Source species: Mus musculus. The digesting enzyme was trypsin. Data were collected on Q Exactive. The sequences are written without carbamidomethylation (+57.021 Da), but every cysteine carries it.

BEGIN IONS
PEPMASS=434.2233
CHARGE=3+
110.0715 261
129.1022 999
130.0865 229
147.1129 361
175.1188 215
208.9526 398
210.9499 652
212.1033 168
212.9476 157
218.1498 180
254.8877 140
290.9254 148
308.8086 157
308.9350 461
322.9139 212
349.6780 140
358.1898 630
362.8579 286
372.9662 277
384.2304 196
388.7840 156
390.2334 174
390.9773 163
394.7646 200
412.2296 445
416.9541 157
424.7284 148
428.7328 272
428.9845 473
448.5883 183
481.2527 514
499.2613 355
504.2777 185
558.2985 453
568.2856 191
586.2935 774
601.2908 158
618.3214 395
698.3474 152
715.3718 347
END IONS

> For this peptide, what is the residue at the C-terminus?
K = lysine.

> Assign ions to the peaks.
y1 (147.11) | y2 (218.15) | y4 (390.23) | y5 (504.28) | y6 (618.32) | y7 (715.37) | y7(2+) (358.19) | b4 (412.23) | b5 (499.26) | b6 (586.29) | y1-18 (129.10) | y1-17 (130.09) | y6-17 (601.29) | y7-17 (698.35) | y7-17(2+) (349.68) | b5-18 (481.25) | b6-18 (568.29) | a6 (558.30) | PN internal (212.10)

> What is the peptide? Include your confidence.
RPSASSPNNTAAK
Confidence: 99%
Alternative assignments: none

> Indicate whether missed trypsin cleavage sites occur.
Count: 0.